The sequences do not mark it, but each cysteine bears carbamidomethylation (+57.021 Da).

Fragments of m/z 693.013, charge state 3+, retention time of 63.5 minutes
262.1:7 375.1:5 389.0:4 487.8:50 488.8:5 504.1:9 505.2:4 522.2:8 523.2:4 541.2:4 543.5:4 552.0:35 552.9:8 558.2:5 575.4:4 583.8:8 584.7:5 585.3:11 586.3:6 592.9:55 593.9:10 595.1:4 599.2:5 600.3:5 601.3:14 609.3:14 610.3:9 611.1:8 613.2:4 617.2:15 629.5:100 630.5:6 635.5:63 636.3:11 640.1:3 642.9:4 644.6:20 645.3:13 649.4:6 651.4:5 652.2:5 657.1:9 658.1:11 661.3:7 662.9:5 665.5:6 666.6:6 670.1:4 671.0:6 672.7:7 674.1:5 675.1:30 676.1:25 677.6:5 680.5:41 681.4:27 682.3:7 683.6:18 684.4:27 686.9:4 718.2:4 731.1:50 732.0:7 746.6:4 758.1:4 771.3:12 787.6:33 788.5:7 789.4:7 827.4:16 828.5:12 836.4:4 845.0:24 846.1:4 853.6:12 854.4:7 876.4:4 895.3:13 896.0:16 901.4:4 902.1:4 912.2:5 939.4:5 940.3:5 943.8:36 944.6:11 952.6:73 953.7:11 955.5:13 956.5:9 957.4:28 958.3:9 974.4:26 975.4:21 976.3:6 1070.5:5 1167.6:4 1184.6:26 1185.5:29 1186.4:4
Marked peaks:
mz,ion
487.8,y13+++ or y8++
504.1,b4+
505.2,b4+ isotope
552.0,y9++
585.3,y5+
586.3,y5+ isotope
599.2,b5-H2O+
601.3,y10++ or b11++
617.2,b5+
635.5,y17+++
644.6,y11++
680.5,y12++
718.2,b6+
731.1,y13++
771.3,b7-H2O+
787.6,y14++
789.4,b7+
845.0,b15++ or y15++
876.4,b8+
895.3,y16++
952.6,y17++
957.4,y8-NH3+ or b9-H2O+
974.4,y8+
Match: (ac)-MNTDITASVKPEYPVVDR
Certainty: confident, 99%
Could also be: none
Chemical formula: C90H145N23O31S | Calculated mass: 2076.0198 Da | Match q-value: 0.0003 | Measured neutral mass: 2076.017 Da | Residues the ladder does not order: T3-D4, P11-Y13, P14-R18

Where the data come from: Proteins were proteolysed with trypsin. Precursors were fragmented using CID. Fragments were measured at unit resolution, so match them within 0.5 m/z.